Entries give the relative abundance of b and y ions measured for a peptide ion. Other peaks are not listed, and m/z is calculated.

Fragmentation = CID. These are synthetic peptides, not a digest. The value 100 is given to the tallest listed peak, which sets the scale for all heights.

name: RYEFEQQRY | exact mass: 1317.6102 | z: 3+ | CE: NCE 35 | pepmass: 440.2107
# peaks
- 182.081  30 (y1)
- 225.111  3 (b3++)
- 233.624  6 (y3++)
- 297.653  48 (y4++)
- 298.645  9 (b4++)
- 320.172  11 (b2)
- 338.182  66 (y2)
- 362.175  19 (y5++)
- 363.166  100 (b5++)
- 427.196  92 (b6++)
- 449.214  68 (b3)
- 466.241  99 (y3)
- 491.225  23 (b7++)
- 500.230  2 (y7++)
- 569.275  45 (b8++)
- 581.762  1 (y8++)
- 594.299  95 (y4)
- 596.283  83 (b4)
- 723.342  7 (y5)
- 725.325  36 (b5)
- 853.384  3 (b6)

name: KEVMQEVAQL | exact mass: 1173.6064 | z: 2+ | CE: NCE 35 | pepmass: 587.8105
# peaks
- 258.145  3 (b2)
- 260.160  12 (y2)
- 331.198  15 (y3)
- 357.213  13 (b3)
- 422.715  7 (b7++)
- 430.266  7 (y4)
- 458.234  19 (b8++)
- 488.254  17 (b4)
- 522.263  100 (b9++)
- 559.309  17 (y5)
- 616.312  19 (b5)
- 687.367  13 (y6)
- 745.355  14 (b6)
- 818.408  8 (y7)
- 844.423  58 (b7)
- 915.460  38 (b8)
- 917.476  2 (y8)
- 1043.519  11 (b9)

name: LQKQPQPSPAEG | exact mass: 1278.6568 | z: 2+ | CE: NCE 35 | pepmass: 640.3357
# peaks
- 205.082  2 (y2)
- 242.150  28 (b2)
- 276.119  1 (y3)
- 370.245  5 (b3)
- 373.172  26 (y4)
- 460.204  5 (y5)
- 498.303  69 (b4)
- 519.764  3 (y10++)
- 538.298  6 (b10++)
- 557.257  84 (y6)
- 583.794  18 (y11++)
- 595.356  7 (b5)
- 602.820  45 (b11++)
- 685.315  4 (y7)
- 723.415  72 (b6)
- 782.368  81 (y8)
- 820.468  4 (b7)
- 907.500  24 (b8)
- 910.427  32 (y9)
- 1038.521  100 (y10)
- 1075.589  4 (b10)

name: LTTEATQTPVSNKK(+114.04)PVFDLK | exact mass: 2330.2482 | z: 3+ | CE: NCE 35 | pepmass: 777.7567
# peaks
- 260.197  12 (y2)
- 261.650  2 (y4++)
- 311.184  1 (y5++)
- 316.187  2 (b3)
- 375.224  3 (y3)
- 445.229  5 (b4)
- 480.779  6 (y7++)
- 516.266  6 (b5)
- 522.292  2 (y4)
- 544.827  5 (y8++)
- 601.848  2 (y9++)
- 617.314  4 (b6)
- 645.364  17 (y10++)
- 686.359  2 (b13++)
- 694.898  42 (y11++)
- 718.413  12 (y6)
- 743.425  25 (y12++)
- 745.373  11 (b7)
- 793.949  49 (y13++)
- 807.428  7 (b14++)
- 846.420  5 (b8)
- 855.955  2 (b15++)
- 857.978  27 (y14++)
- 905.489  3 (b16++)
- 908.502  35 (y15++)
- 943.473  36 (b9)
- 944.020  47 (y16++)
- 960.551  5 (y7)
- 979.023  3 (b17++)
- 1008.542  41 (y17++)
- 1036.537  44 (b18++)
- 1042.542  5 (b10)
- 1059.066  100 (y18++)
- 1088.646  1 (y8)
- 1093.079  4 (b19++)
- 1109.589  10 (y19++)